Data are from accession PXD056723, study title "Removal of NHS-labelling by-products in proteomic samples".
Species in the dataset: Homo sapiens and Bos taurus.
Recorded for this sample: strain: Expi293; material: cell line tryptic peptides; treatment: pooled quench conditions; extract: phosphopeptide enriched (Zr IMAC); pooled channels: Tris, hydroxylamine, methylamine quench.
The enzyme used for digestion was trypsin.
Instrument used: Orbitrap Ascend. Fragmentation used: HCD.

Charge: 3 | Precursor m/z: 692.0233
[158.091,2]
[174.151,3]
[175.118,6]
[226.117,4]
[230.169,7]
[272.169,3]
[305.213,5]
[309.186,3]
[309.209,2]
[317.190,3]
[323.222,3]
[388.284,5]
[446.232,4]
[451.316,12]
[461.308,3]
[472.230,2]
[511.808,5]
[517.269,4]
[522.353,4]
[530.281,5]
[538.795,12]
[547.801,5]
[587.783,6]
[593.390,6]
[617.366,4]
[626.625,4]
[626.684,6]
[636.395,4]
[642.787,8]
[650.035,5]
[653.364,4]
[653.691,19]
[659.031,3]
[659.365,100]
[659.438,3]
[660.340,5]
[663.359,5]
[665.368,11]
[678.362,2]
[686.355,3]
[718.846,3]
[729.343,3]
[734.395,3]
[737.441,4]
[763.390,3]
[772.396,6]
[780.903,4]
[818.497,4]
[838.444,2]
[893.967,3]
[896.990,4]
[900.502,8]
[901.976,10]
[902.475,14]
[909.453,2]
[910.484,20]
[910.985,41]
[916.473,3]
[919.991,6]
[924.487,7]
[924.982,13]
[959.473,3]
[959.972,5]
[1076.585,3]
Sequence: [TMTpro]-RRS[Phospho]FQDYTGQK[TMTpro]
ID confidence: near certain
Could also be: n/a
Elemental formula: C75[13C]14H143N22[15N]4O28P
Monoisotopic mass: 2073.0654 Da
Intensity explained: 35%
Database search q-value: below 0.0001
Order not shown by the fragments: S3-D6, G9-Q10
Peak labels: y1 (451.316); y3 (636.395); y4 (737.441); y5 (900.502); b1 (461.308); b2++ (309.209); b6++ (587.783); b6-H3PO4 (1076.585); b6-H3PO4++ (538.795); b10-H3PO4++ (763.390); precursor-H3PO4+++ (659.365); precursor-NH3+++ (686.355); whole tag (305.213)